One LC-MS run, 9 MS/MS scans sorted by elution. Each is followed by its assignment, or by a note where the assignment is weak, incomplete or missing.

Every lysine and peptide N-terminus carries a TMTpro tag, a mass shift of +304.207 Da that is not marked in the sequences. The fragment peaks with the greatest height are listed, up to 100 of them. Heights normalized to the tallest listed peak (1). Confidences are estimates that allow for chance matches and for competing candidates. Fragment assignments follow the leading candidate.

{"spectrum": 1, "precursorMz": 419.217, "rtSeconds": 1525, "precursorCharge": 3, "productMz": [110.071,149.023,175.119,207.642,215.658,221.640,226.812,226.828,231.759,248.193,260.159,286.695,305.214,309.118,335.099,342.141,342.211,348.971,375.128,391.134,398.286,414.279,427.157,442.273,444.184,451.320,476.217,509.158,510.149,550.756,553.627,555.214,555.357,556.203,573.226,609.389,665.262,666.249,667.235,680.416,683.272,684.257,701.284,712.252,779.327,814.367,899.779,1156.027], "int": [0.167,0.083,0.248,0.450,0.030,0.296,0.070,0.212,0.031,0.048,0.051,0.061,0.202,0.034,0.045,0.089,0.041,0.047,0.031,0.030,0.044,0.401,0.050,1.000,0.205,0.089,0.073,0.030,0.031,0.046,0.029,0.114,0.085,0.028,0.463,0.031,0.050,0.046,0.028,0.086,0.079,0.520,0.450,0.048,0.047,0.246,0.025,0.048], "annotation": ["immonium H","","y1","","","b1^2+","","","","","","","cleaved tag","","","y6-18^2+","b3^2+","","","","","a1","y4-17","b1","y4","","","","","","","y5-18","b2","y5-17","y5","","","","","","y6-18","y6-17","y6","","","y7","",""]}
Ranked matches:
1. HLQEN(-17.03)GDR (confidence 0.70)

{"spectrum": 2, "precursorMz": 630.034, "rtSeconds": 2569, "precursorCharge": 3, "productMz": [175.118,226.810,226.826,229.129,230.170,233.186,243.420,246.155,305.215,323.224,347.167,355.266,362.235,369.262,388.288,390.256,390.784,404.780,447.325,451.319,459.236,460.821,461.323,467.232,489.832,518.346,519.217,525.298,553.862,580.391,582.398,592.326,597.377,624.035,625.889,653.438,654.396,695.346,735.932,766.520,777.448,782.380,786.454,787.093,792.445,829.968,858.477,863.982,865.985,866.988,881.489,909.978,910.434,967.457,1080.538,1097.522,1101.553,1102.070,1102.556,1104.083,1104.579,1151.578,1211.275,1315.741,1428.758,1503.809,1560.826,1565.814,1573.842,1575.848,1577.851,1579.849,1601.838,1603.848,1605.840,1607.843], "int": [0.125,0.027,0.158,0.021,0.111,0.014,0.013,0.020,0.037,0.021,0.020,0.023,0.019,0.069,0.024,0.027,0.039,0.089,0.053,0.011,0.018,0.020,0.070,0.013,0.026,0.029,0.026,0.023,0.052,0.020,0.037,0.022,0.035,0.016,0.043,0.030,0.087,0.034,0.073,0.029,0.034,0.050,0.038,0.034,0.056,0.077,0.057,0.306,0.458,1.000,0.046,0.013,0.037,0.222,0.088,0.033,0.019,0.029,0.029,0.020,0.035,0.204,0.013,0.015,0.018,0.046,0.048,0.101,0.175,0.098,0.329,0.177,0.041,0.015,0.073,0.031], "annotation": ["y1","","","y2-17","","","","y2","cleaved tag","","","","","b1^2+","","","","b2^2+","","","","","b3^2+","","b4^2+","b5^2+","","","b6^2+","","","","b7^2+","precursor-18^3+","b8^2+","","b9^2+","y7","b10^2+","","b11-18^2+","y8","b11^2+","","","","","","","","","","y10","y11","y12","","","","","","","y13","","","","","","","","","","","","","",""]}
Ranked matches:
1. KALGGASGGYTAAR (confidence 0.99)
Cleavages seen: 13 of 13 | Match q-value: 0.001 | Specificity: one end was not made by the enzyme

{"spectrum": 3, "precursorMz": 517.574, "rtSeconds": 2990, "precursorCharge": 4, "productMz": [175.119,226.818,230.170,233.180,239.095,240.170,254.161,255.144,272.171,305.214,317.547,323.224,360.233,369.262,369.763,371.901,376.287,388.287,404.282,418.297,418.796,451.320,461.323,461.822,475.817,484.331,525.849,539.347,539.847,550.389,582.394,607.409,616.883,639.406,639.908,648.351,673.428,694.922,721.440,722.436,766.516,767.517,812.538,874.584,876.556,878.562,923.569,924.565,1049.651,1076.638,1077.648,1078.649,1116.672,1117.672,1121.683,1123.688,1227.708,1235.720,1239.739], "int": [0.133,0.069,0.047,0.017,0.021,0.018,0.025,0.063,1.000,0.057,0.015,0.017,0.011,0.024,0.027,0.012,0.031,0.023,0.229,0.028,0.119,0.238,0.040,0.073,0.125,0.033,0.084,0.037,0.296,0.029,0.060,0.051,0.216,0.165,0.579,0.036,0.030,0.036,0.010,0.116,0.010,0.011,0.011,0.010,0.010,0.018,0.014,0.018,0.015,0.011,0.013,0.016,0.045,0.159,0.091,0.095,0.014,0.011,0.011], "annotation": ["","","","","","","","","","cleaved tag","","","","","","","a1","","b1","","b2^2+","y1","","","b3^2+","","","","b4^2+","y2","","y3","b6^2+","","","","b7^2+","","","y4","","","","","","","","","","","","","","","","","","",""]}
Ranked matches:
1. VKNQPGIN(+0.98)GVK (confidence 0.99)
Cleavages seen: 9 of 10 | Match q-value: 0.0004

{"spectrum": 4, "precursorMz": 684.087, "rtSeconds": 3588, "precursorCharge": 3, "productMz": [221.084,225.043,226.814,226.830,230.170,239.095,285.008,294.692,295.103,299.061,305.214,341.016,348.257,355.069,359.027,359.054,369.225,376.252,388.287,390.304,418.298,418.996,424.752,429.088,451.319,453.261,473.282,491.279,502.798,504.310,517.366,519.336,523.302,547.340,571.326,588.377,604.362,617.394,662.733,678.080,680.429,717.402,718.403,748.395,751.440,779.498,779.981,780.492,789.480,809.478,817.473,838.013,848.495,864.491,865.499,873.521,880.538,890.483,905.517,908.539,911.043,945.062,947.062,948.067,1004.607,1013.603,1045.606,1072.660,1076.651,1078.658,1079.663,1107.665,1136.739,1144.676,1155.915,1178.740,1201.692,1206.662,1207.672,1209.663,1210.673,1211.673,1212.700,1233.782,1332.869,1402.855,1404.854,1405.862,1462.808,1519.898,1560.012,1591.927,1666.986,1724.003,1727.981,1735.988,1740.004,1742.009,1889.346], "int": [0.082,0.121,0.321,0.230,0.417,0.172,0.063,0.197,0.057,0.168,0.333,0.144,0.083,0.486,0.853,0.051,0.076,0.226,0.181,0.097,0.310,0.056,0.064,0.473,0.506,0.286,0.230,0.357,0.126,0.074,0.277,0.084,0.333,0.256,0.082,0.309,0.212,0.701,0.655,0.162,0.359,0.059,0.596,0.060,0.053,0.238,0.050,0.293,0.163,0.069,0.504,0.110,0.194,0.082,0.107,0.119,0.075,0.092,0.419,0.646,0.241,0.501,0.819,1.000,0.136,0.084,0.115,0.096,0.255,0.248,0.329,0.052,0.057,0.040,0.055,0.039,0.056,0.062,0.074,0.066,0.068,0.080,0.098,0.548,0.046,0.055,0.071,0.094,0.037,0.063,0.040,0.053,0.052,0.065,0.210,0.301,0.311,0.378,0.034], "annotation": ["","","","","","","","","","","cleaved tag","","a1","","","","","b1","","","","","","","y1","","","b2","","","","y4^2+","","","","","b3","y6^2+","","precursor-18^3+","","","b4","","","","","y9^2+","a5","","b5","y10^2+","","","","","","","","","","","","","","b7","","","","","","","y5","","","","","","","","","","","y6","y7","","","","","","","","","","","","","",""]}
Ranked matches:
1. ADLNVPVKD(-18.01)GK (confidence 0.85)
Cleavages seen: 8 of 10 | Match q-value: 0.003

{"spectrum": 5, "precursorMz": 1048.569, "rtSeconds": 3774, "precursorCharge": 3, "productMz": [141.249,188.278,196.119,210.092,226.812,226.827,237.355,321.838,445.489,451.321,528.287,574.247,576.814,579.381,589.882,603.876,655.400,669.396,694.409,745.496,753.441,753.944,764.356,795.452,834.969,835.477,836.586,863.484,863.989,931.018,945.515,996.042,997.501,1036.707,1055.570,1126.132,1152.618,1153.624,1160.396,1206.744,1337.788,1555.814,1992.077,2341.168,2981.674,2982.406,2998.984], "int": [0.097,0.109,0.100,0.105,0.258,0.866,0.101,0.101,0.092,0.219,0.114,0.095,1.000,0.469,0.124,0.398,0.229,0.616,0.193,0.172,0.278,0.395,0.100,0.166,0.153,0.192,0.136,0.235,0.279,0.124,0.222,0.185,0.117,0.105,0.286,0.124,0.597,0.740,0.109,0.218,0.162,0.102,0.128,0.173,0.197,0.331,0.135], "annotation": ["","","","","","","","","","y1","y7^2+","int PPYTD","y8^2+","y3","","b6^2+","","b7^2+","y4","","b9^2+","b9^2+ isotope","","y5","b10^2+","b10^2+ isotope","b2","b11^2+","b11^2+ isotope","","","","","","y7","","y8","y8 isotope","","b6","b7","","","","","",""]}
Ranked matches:
1. VKAQGNMPAYGYTPPYTDGAK via the M+2 peak (confidence 0.99)
Cleavages seen: 12 of 20

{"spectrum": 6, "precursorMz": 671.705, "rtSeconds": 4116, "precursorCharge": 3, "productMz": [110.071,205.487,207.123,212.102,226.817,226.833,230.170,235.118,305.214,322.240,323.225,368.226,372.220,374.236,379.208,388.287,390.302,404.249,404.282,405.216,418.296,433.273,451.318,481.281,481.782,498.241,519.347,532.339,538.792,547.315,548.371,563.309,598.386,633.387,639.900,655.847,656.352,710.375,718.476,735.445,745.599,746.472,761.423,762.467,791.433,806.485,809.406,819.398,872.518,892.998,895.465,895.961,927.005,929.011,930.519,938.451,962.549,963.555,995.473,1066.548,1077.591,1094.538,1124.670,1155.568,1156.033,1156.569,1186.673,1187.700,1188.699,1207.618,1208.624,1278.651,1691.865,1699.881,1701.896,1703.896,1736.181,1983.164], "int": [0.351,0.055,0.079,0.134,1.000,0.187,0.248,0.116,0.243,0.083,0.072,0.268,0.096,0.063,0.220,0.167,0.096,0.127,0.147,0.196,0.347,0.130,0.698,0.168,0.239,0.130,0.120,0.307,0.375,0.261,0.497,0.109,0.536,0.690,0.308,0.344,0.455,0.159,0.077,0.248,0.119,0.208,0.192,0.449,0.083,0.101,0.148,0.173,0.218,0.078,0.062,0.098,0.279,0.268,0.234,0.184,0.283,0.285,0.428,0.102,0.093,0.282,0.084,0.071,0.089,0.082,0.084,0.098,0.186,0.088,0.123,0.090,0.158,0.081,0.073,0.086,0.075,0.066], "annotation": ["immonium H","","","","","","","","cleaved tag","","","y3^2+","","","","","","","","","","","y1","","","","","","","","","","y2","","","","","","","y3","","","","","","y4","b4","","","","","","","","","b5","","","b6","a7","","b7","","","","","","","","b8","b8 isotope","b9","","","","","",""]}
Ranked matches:
1. W(+31.99)TQGEGVIAHFK (confidence 0.85)
Cleavages seen: 8 of 11 | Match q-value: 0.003 | Protein match: Cytochrome c domain-containing protein (Bd0284, Q6MR17) | Residues: 115-126

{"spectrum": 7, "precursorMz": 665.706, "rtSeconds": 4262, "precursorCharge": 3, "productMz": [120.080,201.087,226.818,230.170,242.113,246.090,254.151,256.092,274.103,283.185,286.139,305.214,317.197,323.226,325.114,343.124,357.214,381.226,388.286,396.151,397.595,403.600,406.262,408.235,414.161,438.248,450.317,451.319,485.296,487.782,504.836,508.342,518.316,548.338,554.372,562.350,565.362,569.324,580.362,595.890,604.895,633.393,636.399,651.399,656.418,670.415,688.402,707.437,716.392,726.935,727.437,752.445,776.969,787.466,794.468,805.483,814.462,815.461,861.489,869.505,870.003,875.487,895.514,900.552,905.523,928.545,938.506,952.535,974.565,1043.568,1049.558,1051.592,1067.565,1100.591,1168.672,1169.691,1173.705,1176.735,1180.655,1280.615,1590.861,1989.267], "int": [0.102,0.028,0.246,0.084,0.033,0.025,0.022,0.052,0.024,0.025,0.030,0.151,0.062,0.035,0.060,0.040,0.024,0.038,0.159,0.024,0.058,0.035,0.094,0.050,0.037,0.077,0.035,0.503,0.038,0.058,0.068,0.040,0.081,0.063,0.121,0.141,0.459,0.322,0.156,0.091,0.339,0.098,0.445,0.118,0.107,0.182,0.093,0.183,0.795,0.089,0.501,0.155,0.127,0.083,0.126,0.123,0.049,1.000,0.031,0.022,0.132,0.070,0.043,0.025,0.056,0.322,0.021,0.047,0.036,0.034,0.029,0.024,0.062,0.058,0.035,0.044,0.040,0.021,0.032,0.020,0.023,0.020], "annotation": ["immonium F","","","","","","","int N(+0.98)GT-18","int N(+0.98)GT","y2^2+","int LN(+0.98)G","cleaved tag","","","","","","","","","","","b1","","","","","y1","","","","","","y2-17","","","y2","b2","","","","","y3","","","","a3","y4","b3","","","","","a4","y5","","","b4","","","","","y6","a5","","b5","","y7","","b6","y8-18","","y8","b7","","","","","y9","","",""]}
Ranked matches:
1. TYFVLN(+0.98)GTSAANK (confidence 0.99)
Cleavages seen: 12 of 12 | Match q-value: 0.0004

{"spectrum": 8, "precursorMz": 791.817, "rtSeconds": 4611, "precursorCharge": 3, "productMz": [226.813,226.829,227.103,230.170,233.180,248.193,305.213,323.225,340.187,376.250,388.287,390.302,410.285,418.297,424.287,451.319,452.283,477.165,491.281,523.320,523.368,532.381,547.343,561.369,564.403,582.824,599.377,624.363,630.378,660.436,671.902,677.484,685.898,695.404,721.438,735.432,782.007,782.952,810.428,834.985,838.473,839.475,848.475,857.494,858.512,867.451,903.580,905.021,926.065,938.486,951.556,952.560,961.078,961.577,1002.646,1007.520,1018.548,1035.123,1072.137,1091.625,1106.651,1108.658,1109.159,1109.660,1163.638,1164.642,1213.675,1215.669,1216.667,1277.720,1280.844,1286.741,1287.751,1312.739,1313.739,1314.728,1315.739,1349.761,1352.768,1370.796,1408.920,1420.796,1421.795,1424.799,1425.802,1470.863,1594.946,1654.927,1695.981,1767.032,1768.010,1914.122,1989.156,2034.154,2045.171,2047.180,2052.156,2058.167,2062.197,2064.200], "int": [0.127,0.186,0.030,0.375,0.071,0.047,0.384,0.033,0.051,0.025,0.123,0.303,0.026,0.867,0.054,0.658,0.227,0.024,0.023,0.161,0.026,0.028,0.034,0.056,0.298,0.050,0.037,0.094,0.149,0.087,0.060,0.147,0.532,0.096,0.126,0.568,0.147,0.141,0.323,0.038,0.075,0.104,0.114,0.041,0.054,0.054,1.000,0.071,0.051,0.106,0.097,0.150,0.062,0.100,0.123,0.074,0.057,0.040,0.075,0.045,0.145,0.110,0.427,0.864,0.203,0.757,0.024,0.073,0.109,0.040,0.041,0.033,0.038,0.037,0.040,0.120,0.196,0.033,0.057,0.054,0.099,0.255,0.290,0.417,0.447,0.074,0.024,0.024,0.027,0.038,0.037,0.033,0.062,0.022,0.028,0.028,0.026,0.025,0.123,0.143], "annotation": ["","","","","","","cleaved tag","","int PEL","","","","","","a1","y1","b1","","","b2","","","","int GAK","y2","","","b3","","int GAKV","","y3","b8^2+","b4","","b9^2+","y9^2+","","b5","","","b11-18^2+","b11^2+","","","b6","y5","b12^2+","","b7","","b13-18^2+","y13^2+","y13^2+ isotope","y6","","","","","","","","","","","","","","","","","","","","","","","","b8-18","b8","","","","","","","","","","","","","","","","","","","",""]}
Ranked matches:
1. FATADGAKVPELLK via the M+1 peak (confidence 0.99)
Cleavages seen: 12 of 13 | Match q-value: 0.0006 | Protein match: Malate dehydrogenase (mdh, P61973) | Residues: 202-215

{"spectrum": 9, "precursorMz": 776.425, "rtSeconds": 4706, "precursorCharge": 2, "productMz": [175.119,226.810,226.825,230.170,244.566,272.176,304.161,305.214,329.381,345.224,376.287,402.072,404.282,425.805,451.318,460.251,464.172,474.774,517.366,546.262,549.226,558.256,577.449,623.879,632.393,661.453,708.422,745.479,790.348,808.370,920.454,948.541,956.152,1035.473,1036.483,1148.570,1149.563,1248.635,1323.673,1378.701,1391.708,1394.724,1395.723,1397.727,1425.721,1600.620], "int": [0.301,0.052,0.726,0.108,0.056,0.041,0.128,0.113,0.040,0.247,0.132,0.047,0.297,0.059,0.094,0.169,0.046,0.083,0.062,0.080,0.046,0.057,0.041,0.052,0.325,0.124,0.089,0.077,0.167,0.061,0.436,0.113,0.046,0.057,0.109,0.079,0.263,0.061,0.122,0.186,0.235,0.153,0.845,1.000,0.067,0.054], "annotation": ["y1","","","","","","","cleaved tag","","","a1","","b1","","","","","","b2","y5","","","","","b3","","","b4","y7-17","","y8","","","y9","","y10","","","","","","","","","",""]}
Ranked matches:
1. VIDIW(+3.99)AAANDR (confidence 0.90)
Cleavages seen: 6 of 10 | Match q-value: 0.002

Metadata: The proteins underwent trypsin digestion. Instrument | Orbitrap Fusion Lumos.